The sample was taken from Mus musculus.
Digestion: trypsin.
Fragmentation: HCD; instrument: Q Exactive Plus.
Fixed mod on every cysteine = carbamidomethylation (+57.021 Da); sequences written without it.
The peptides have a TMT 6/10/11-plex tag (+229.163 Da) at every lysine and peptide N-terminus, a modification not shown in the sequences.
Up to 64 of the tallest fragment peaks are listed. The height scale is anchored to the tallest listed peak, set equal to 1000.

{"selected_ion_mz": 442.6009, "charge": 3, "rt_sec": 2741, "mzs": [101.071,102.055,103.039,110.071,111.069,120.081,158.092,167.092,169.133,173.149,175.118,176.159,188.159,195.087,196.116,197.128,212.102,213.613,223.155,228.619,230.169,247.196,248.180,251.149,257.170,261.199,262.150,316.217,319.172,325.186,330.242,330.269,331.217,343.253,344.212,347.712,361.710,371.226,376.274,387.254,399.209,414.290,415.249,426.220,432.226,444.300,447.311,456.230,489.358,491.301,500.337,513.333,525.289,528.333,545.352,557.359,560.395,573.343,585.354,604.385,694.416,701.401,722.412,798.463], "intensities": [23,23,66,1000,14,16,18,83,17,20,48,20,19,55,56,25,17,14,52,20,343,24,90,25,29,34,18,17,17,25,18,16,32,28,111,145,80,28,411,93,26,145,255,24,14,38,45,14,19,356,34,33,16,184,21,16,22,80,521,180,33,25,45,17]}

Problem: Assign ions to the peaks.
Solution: 376.274 (y1), 491.301 (y2), 604.385 (y3), 371.226 (y4 2+), 798.463 (y5), 344.212 (b1), 415.249 (b2), 528.333 (b3), 585.354 (b4), 722.412 (b5), 361.710 (b5 2+), 316.217 (a1), 387.254 (a2), 500.337 (a3), 557.359 (a4), 694.416 (a5), 167.092 (internal GH-CO), 195.087 (internal GH), 223.155 (internal HI-CO), 251.149 (internal HI), 110.071 (imm. H), 230.169 (intact tag)

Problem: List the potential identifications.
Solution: NALGHIDK (0.99)

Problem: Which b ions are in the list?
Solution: b1, b2, b3, b4 and b5.

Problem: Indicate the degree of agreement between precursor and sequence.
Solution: From the calculated m/z, 442.6029, an error of -4.5 ppm follows.

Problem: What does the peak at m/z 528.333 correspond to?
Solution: That's b3 at m/z 528.333, in other words the first 3 residues (NAL), charge 1+.